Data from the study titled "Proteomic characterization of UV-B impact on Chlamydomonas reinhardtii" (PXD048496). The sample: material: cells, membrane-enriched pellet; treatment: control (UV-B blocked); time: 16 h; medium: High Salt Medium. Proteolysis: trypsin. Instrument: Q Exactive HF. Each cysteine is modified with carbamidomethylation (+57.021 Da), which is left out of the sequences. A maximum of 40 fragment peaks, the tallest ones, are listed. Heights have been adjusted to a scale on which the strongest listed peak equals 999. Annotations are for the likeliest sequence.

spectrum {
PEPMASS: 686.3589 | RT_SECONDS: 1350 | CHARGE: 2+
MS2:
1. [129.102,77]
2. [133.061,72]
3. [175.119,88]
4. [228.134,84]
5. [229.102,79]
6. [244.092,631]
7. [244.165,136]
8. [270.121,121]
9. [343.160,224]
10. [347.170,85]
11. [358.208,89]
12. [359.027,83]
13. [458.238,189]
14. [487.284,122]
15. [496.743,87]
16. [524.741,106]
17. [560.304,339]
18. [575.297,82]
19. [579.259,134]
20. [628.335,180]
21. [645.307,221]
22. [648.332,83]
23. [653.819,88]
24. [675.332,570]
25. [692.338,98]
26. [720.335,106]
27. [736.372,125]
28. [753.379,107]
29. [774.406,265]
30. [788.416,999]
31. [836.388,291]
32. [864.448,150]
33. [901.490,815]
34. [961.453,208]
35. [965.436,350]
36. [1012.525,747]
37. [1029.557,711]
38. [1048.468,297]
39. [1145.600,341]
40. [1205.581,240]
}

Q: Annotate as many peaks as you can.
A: {"244.165": "y2", "358.208": "y3", "560.304": "y5", "675.332": "y6", "788.416": "y7", "901.490": "y8", "1029.557": "y9", "244.092": "b2", "343.160": "b3", "129.102": "y1-H2O", "1012.525": "y9-NH3", "228.134": "internal QV"}

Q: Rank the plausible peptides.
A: DQVQLLDTTNPK [very strong, 99%]
Probably co-isolated: NNLVGHHGYVNTVTVSPDGSLCASGGK, 4+, precursor 685.83. Ions: y6 579.259, y7 692.338, y9 836.388, y11 1048.468, b11 1205.581